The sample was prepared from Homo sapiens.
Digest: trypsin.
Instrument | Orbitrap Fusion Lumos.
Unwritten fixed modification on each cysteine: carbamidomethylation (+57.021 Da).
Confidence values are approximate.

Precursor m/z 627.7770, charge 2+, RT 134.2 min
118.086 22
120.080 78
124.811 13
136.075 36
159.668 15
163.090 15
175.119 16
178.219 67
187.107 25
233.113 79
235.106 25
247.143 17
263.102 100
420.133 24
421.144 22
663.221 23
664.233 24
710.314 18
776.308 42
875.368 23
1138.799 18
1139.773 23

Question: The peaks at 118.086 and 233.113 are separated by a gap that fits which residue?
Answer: The gap equals 115.027 and corresponds to aspartate (D), which has a residue mass of 115.027.

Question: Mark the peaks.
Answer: {"118.086": "y1 +V", "233.113": "y2 +D", "663.221": "b6", "776.308": "b7 +L", "875.368": "b8 +V", "120.080": "imm. F"}

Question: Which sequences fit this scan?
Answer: GADCCVLVFDV 0.99

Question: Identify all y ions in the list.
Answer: y1 and y2.

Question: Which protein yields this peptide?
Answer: Ras-related protein Rab-7a (RAB7A, P51149), residues 80 to 90.